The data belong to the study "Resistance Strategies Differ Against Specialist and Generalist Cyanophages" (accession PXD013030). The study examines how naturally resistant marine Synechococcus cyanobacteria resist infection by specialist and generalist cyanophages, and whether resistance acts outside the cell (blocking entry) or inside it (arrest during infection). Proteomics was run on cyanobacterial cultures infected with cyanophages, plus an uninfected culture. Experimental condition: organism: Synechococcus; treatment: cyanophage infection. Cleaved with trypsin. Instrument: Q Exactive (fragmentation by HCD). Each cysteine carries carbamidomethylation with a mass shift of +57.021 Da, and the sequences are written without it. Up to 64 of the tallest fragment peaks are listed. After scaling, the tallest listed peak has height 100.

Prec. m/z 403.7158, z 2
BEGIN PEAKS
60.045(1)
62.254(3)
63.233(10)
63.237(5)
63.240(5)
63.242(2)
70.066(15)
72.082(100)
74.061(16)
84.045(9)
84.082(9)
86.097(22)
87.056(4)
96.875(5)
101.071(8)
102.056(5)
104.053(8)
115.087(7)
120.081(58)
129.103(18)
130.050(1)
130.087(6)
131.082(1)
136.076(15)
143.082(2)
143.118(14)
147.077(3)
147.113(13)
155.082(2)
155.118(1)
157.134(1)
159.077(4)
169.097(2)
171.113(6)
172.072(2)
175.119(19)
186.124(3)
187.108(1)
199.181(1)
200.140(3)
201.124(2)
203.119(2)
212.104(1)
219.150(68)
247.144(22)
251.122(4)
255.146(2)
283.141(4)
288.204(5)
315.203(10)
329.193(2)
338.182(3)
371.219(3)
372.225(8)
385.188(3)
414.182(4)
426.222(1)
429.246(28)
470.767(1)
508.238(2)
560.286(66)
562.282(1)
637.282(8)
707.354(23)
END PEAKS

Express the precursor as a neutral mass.
It is 805.417 Da, since (m/z − 1.00728) × 2 gives that value.

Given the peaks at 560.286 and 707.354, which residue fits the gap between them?
A residue mass of 147.068, that of phenylalanine (F), matches the observed gap of 147.068.

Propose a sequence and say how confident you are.
VFMGGPAK
Est. probability: 99%

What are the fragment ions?
147.113	y1
315.203	y3
372.225	y4
429.246	y5
560.286	y6
707.354	y7
247.144	b2
129.103	y1-H2O
130.087	y1-NH3
200.140	y2-H2O
201.124	y2-NH3
219.150	a2
155.082	internal GP
169.097	internal PA
212.104	internal GGP
283.141	internal GGPA
70.066	imm. P
72.082	imm. V
84.082	imm. K-NH3
104.053	imm. M
120.081	imm. F